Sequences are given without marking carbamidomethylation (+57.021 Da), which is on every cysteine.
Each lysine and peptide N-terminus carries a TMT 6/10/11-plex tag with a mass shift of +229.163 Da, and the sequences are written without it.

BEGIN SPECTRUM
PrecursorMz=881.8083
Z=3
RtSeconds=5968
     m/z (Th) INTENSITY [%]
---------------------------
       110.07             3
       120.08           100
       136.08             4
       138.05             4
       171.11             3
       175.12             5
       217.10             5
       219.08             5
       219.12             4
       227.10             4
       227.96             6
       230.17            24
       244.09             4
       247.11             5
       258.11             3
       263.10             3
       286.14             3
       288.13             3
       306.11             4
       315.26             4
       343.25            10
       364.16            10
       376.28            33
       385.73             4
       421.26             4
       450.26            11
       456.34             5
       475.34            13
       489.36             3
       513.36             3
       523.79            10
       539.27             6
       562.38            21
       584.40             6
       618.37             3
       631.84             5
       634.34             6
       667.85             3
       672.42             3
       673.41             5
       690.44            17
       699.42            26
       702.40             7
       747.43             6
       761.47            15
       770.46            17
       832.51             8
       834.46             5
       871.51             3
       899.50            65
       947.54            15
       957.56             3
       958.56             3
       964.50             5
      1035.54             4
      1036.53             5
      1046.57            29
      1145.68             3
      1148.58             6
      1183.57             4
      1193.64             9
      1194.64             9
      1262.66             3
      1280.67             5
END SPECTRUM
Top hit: IIGADAEFFSAM(ox)VVDAAQSVK
Assignment confidence: very high, 99%
Runners-up: none in contention
Formula: C113[13C]8H193N25[15N]2O36S
Theoretical neutral mass: 2642.4031 Da
Bonds covered: 18 of 20
Protein match: T-complex protein 1 subunit alpha (CCT1, P12613)
Residues: 163-183
Measured neutral mass: 2642.403 Da
Residues whose order the peaks leave open: A11-M12
Peak labels: 120.08 = imm F | 899.50 = b7 | 376.28 = y1 | 1046.57 = b8 | 699.42 = b5 | 230.17 = tag ion | 562.38 = y3 | 690.44 = y4 | 770.46 = b6 | 947.54 = y7 | 761.47 = y5 | 475.34 = y2 | 343.25 = b1 | 1194.64 = b9+i | 1193.64 = b9 | 832.51 = y6 | 584.40 = b4 | 219.08 = int(AM(ox)) | 673.41 = y4-NH3 | 456.34 = b2 | 247.11 = int(M(ox)V) | 1280.67 = b10 | 306.11 = int(SAM(ox)) | 315.26 = a1 | 219.12 = int(M(ox)V-CO) | 244.09 = int(GAD) | 513.36 = b3 | 1145.68 = y9 | 258.11 = int(ADA) | 1262.66 = b10-H2O | 871.51 = a7 | 286.14 = int(VDA) | 171.11 = int(IG) | 672.42 = y4-H2O

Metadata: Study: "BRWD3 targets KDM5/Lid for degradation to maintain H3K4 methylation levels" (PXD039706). Taxon: Drosophila melanogaster. Recorded for this sample: material: embryos; time: 18-24 h after egg laying; extract: anti-HA immunoprecipitation; mixed conditions: BRWD3-HA IP and Oregon-R control IP, 3 replicates each. The peptides come from proteins digested with trypsin. Fragmentation: HCD; instrument: Orbitrap Fusion.